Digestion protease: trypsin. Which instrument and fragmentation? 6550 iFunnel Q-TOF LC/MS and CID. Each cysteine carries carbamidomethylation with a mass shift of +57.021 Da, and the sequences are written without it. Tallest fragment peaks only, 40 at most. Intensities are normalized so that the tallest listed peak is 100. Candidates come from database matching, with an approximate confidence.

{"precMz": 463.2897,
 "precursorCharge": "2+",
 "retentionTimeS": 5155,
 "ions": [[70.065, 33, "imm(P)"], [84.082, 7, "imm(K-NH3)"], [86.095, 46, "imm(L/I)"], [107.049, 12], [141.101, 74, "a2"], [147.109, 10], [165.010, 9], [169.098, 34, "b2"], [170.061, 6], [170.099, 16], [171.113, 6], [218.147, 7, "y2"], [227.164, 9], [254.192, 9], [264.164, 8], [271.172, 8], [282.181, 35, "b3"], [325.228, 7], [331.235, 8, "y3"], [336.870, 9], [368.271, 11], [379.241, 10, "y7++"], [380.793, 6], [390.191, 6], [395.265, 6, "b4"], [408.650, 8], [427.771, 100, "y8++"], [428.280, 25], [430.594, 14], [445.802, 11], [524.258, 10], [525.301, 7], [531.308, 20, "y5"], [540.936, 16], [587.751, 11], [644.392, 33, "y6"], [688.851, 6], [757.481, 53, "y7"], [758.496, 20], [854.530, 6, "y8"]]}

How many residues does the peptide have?
Peptide length = 9 residues.

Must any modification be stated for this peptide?
Modifications to report: none.

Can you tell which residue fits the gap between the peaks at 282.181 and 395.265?
Here the gap is 113.084, a match for leucine or isoleucine (L/I) with its residue mass of 113.084.

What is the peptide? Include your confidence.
{"APILAELAK": 0.99}